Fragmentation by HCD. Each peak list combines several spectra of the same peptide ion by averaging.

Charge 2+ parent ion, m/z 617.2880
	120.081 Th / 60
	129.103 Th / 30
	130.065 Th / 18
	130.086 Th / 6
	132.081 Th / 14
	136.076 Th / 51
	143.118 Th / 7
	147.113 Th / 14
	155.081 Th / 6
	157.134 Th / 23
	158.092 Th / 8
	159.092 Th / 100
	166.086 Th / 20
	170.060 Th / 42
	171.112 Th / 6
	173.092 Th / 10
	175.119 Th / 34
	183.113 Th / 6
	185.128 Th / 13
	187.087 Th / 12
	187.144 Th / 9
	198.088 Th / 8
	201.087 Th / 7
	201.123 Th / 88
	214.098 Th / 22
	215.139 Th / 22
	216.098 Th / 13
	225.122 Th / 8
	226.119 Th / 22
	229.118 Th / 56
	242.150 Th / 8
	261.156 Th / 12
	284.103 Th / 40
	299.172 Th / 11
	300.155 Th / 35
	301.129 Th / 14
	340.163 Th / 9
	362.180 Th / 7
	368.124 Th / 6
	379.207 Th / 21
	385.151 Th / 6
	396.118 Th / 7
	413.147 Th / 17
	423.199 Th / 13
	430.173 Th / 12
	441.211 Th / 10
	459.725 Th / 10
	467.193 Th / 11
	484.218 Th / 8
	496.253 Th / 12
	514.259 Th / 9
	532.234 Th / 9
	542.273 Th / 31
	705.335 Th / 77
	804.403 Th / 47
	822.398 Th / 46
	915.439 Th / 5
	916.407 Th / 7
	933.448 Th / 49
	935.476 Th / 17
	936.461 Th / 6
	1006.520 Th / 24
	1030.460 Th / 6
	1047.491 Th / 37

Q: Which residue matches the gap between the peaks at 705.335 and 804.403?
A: It works out to 99.068, which fits valine (V) (residue mass 99.068).

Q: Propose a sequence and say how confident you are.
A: WNEVYYGFR, almost certain

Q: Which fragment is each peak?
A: immonium W = 159.09; internal-EV-28 = 201.12; y5 = 705.34; immonium F = 120.08; internal-EV = 229.12; immonium Y = 136.08; y7 = 933.45; y6 = 804.40; b2-17 = 284.10; y8 = 1047.49; y1 = 175.12; y4 = 542.27; y3 = 379.21; b3-17 = 413.15; b2 = 301.13; b3 = 430.17; y1-17 = 158.09; y3-17 = 362.18; y8-17 = 1030.46; y7-18 = 915.44

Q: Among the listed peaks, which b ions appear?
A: b2 and b3.

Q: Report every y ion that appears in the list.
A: y1, y3, y4, y5, y6, y7 and y8.